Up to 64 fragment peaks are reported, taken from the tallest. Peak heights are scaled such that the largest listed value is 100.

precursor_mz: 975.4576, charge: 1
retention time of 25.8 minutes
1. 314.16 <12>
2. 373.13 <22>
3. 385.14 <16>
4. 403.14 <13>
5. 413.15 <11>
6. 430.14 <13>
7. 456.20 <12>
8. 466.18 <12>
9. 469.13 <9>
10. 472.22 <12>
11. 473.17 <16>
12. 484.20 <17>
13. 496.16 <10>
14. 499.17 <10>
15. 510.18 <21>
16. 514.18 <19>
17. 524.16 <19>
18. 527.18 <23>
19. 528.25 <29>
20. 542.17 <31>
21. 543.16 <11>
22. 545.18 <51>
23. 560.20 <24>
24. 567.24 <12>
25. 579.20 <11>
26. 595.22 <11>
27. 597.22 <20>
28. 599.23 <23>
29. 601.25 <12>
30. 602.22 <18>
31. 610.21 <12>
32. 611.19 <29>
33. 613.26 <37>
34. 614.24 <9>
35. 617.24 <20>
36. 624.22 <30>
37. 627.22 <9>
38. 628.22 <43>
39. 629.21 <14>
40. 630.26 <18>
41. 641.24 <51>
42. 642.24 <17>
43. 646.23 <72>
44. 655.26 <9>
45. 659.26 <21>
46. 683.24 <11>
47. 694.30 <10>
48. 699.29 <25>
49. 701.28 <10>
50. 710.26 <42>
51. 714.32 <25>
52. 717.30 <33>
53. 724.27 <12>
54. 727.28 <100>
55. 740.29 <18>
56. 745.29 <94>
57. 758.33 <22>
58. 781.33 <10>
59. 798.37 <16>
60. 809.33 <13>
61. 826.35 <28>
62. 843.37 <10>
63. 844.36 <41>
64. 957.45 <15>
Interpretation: NEEGDTVVL
Reliability: almost certain, 99%
Explained intensity: 35%; Bond coverage: 5 of 8; Taxon: Homo sapiens; Observed mass: 974.450 Da
Fragment assignments:
727.28	b7-H2O
745.29	b7
646.23	b6
545.18	b5
628.22	b6-H2O
844.36	b8
717.30	a7
826.35	b8-H2O
373.13	b3
957.45	prec-H2O
403.14	EGDT internal

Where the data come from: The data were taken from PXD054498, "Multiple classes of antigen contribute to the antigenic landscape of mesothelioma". Organism(s): Homo sapiens. There was no protease digestion in this experiment. Spectrometer: Bruker Daltonics timsTOF series.